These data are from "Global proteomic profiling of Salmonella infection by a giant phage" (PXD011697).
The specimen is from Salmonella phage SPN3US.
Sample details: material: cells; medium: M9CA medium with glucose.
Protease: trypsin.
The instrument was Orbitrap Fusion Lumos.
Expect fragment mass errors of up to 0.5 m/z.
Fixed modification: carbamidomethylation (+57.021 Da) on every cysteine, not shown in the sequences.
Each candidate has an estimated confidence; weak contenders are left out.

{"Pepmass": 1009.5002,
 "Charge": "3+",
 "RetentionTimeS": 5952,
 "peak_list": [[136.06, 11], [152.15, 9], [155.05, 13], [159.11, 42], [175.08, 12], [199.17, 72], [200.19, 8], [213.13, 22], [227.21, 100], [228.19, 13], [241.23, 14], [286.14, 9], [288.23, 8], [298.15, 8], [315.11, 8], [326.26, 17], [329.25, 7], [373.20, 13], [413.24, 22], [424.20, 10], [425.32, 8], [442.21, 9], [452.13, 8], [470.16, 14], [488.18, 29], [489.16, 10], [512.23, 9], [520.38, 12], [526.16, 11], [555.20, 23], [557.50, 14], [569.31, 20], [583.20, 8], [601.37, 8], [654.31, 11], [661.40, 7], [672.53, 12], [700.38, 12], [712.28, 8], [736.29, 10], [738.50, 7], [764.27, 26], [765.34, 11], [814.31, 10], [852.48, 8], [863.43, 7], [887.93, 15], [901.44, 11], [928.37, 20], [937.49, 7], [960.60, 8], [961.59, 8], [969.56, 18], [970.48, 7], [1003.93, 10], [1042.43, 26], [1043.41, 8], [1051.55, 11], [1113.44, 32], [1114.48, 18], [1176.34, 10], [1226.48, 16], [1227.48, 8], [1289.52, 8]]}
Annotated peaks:
  175.08 y1
  288.23 y2
  213.13 y3^2
  512.23 y4
  569.31 y5
  700.38 y6
  814.31 y7
  928.37 y8
  1042.43 y9
  1113.44 y10
  557.50 y10^2
  1226.48 y11
  969.56 y17^2
  227.21 b2
  326.26 b3
  960.60 y17-H2O^2
  199.17 a2
  298.15 a3
  901.44 b16^2 or y24^3
  136.06 Y immonium
  159.11 W immonium
  1043.41 y9 isotope
  1114.48 y10 isotope
  1227.48 y11 isotope
Hits:
1) IIVPGMSDIYPAEDLWLANNNMGSHLR	99%
Modifications: none
Chemical formula: C134H208N36O40S2
Monoisotopic mass: 3025.4790 Da
Explained intensity: 54%
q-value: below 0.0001